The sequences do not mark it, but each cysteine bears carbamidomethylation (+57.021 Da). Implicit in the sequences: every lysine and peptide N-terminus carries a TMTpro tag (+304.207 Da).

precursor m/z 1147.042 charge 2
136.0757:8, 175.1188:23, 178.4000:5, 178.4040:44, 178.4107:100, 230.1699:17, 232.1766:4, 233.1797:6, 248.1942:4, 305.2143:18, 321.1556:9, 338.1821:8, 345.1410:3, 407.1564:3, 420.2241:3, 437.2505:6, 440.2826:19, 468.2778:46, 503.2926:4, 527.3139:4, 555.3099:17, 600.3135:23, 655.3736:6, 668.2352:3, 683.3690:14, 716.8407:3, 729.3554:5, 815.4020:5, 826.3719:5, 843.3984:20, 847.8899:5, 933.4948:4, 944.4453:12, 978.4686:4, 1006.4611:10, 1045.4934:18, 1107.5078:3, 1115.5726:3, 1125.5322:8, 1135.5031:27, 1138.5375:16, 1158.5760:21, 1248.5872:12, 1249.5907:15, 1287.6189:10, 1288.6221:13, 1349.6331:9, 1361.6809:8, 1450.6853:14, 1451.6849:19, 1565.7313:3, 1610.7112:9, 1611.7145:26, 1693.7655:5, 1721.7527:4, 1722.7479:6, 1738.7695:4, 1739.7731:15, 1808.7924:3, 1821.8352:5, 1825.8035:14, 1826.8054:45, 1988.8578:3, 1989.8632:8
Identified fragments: {"y1 +R": 175.12, "y2 +Y": 338.18, "y3 +V": 437.25, "y4 +Y": 600.31, "y5 +E": 729.36, "y7 +TN": 944.45, "y8 +T": 1045.49, "y9 +L": 1158.58, "y10 +E": 1287.62, "y12 +CY": 1610.71, "y13 +Q": 1738.77, "y14 +S": 1825.80, "b1 +Y": 468.28, "b2 +S": 555.31, "b3 +Q": 683.37, "b4 +C": 843.40, "b5 +Y": 1006.46, "b6 +E": 1135.50, "b7 +L": 1248.59, "b8 +T": 1349.63, "b9 +T": 1450.69, "b11 +NE": 1693.77, "y2-NH3": 321.16, "y3-NH3": 420.22, "y11-H2O²⁺": 716.84, "y13-NH3": 1721.75, "y14-NH3": 1808.79, "b4-NH3": 826.37, "a1": 440.28, "a2": 527.31, "a3": 655.37, "a4": 815.40, "a5": 978.47, "a6": 1107.51, "prec-NH3²⁺": 1138.54, "TNE internal": 345.14, "NEY internal": 407.16, "Y immonium": 136.08, "intact tag": 305.21, "b7 iso1": 1249.59, "y10 iso1": 1288.62, "b9 iso1": 1451.68, "y13-NH3 iso1": 1722.75}
Candidates, best first:
  YSQCYELTTNEYVYR: near certain
Formula: C96[13C]7H150N22[15N]2O33S
Calculated mass: 2292.0693 Da
Intensity explained: 61%
Backbone bonds with an ion: 14 of 14
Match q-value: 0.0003
Protein match: Glucosidase 2 subunit beta (PRKCSH, P14314)
Position in protein: 412-426
Organism: Homo sapiens
Cleavage: one end was not made by the enzyme

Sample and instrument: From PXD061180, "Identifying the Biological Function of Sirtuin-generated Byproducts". Sample source (organism): Homo sapiens. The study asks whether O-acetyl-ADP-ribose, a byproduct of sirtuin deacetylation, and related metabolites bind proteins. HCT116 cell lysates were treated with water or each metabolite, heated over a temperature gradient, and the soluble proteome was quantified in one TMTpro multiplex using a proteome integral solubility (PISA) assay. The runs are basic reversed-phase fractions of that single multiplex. Sample conditions: strain: HCT116; material: cell lysate; extract: soluble fraction after 48-58 °C heat gradient; multiplexed treatments: water control, O-acetyl-ADP-ribose, ADP-ribose, nicotinamide, NAD, AMP (1 mM each). Enzyme: trypsin. Instrument and fragmentation method: Orbitrap Fusion Lumos, HCD.